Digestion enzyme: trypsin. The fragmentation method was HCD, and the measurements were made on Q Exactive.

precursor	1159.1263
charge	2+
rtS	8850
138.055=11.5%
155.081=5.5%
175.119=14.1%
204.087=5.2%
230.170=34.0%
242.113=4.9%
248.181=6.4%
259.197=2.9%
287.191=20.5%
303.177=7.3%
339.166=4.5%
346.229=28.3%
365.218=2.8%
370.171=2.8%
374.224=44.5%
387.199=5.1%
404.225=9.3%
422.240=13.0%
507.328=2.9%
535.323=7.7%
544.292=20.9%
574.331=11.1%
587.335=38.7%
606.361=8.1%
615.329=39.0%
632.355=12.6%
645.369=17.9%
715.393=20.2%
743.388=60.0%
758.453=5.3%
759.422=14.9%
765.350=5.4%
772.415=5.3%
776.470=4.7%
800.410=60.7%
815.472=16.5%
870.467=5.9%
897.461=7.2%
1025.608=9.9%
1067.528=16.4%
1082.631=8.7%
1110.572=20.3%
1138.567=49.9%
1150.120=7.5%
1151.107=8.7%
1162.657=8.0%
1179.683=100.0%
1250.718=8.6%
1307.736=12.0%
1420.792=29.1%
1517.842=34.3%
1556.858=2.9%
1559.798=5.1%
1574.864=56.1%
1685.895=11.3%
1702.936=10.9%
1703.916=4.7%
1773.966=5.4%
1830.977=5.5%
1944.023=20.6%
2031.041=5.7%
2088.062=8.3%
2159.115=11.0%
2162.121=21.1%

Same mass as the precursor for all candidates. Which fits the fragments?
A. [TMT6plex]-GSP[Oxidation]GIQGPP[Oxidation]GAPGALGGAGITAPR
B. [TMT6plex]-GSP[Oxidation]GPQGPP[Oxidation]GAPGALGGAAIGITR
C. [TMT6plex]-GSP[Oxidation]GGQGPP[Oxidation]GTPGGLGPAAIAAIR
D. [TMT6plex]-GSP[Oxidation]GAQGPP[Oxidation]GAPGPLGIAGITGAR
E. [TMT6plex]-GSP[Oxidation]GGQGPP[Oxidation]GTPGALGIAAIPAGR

Best fit: D
A count of matched b and y ions gives 9 for A, 11 for B, 8 for C, 30 for D and 9 for E.

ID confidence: probable, 90%
Interpreted peaks: 175.119 -> y1 +R, 303.177 -> y3 +GA, 404.225 -> y4 +T, 574.331 -> y6 +GI, 645.369 -> y7 +A, 758.453 -> y8 +I, 815.472 -> y9 +G, 1025.608 -> y11 +PL, 1082.631 -> y12 +G, 1179.683 -> y13 +P, 1250.718 -> y14 +A, 1307.736 -> y15 +G, 1420.792 -> y16 +P[Oxidation], 1517.842 -> y17 +P, 759.422 -> y17++, 1574.864 -> y18 +G, 1702.936 -> y19 +Q, 1773.966 -> y20 +A, 1830.977 -> y21 +G, 1944.023 -> y22 +P[Oxidation], 287.191 -> b1 +[TMT6plex]-G, 374.224 -> b2 +S, 544.292 -> b4 +P[Oxidation]G, 615.329 -> b5 +A, 743.388 -> b6 +Q, 800.410 -> b7 +G, 897.461 -> b8 +P, 1067.528 -> b10 +P[Oxidation]G, 1138.567 -> b11 +A, 1559.798 -> b16, 387.199 -> y4-NH3, 1162.657 -> y13-NH3, 1556.858 -> y18-H2O, 1685.895 -> y19-NH3, 259.197 -> a1, 346.229 -> a2, 587.335 -> a5, 715.393 -> a6, 772.415 -> a7, 1110.572 -> a11, 1150.120 -> parent-H2O++, 155.081 -> int. GP, 242.113 -> int. P[Oxidation]GA, 339.166 -> int. PP[Oxidation]GA, 365.218 -> int. PGPL, 370.171 -> int. P[Oxidation]GAQ, 422.240 -> int. PGPLG, 535.323 -> int. PGPLGI, 230.170 -> intact tag